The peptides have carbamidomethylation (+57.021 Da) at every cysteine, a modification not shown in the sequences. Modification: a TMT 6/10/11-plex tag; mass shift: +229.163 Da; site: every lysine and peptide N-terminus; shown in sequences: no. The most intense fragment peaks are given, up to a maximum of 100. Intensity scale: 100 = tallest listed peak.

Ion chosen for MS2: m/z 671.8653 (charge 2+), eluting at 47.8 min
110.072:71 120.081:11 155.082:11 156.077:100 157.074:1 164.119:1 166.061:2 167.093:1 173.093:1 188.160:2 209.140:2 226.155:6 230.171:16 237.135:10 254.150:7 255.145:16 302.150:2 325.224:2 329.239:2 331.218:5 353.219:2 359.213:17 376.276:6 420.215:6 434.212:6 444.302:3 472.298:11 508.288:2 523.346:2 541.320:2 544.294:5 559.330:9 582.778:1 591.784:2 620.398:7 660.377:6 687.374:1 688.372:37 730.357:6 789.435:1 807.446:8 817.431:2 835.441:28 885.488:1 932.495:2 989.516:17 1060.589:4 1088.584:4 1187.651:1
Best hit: EISEFPGVVH
Est. probability: 99%
Calculated monoisotopic mass: 1341.7132 Da
Explained intensity: 86%
Bonds covered: 9 of 9
From protein: Nebulin (Neb, A0A571BF58)
Species: Mus musculus
Neutral mass: 1341.716 Da
Assignments: Imm-H = 110.072; Imm-F = 120.081; int PG = 155.082; y1 = 156.077; whole tag = 230.171; y2-H2O = 237.135; int PGV = 254.150; y2 = 255.145; int FPG = 302.150; a1 = 331.218; int PGVV = 353.219; b1 = 359.213; a2 = 444.302; b2 = 472.298; y5 = 508.288; b3-H2O = 541.320; b3 = 559.330; a4 = 660.377; b4 = 688.372; a5 = 807.446; b5-H2O = 817.431; b5 = 835.441; b6 = 932.495; b7 = 989.516; a8 = 1060.589; b8 = 1088.584; b9 = 1187.651

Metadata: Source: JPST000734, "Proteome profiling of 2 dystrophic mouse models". Derived from Mus musculus. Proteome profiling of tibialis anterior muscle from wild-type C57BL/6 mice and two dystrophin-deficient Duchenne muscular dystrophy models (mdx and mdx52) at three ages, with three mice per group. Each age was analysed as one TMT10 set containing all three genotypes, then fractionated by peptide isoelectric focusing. Sample details: strain: C57BL/6 background; material: tibialis anterior muscle; health: mixed: healthy and Duchenne muscular dystrophy models; time: 16 weeks of age; multiplexed genotypes: wild type, mdx, mdx52 (3 mice each); fraction: IEF fraction 44. Proteolytic enzyme: trypsin. Note that the data were acquired on Q Exactive with HCD fragmentation.